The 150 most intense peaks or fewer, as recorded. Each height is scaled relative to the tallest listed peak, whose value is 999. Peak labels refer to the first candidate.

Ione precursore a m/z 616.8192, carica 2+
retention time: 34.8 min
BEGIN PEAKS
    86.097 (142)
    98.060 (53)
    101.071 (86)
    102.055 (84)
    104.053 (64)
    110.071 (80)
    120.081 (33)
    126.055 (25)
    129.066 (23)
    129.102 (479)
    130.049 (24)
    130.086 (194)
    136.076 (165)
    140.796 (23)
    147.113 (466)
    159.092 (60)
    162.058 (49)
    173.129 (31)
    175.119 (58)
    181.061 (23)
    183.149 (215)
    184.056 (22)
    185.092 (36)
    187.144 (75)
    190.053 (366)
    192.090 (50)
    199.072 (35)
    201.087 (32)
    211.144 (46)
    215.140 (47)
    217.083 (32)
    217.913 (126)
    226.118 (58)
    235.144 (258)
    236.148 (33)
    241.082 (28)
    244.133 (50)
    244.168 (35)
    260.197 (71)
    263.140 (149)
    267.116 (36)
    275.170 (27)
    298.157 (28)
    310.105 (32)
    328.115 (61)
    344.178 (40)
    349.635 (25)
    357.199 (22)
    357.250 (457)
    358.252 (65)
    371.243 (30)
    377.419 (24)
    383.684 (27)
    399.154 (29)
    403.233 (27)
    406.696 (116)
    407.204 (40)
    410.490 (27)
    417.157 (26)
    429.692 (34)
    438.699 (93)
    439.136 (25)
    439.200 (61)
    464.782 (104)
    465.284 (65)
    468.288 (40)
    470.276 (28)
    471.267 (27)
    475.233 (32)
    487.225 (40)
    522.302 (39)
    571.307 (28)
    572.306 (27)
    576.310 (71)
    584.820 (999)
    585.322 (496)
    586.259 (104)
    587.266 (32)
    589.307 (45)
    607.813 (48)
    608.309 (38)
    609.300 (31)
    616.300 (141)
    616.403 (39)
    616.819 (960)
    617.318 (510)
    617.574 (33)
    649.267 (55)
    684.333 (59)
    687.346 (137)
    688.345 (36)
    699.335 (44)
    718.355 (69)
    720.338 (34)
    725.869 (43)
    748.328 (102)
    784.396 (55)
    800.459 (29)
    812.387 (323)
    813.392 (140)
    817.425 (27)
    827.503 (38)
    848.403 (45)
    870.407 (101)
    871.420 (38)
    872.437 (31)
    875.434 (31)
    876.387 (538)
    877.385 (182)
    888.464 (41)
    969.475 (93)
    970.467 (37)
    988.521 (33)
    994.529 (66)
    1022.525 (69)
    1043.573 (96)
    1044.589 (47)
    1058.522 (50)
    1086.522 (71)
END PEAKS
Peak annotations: y1 +K at 147.11, y2 +I at 260.20, y3 +P at 357.25, y7 at 827.50, y8^2 +T at 464.78, y9 +D at 1043.57, y9^2 at 522.30, b1 +[Acetyl]-M[Oxidation] at 190.05, b5 at 649.27, b6 +V at 748.33, b7 +Q at 876.39, b7^2 at 438.70, b8^2 +P at 487.23, b9 +I at 1086.52, y1-18 at 129.10, y1-17 at 130.09, y4-17 at 468.29, b2-64 at 241.08, b6-64 at 684.33, b7-64 at 812.39, b7-18^2 at 429.69, b9-64 at 1022.53, a1 at 162.06, a6 at 720.34, precursor-64^2 at 584.82, precursor-18^2 at 607.81, precursor^2 at 616.82, int SRVQ at 471.27, immonium L/I at 86.10, immonium Q at 101.07, immonium M at 104.05, y3 iso1 at 358.25, b7^2 iso1 at 439.20, y8^2 iso1 at 465.28, precursor-64^2 iso1 at 585.32, precursor-18^2 iso1 at 608.31, precursor^2 iso1 at 617.32, b7-64 iso1 at 813.39, b7 iso1 at 877.39
Likeliest peptide: [Acetyl]-M[Oxidation]DTSRVQPIK, secure, 99%
Theoretical neutral mass: 1231.6231 Da; Precursor mass error: +0.6 ppm; Matched intensity: 64%; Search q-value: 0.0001; Protein match: Small ribosomal subunit protein eS28 (Rps28, P62858); Position in protein: 1-10; Protein's organism: Mus musculus; Measured neutral mass: 1231.624 Da

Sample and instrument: The sample was obtained from Mus musculus. The sample: strain: NRAS-mutated mouse melanoma cells; material: cultured melanoma cells; medium: HAM F-12 with 10% fetal bovine serum; extract: anti-ARAF immunoprecipitation, on-bead tryptic digest. Cleavage enzyme: trypsin. Setup: Q Exactive HF-X, HCD.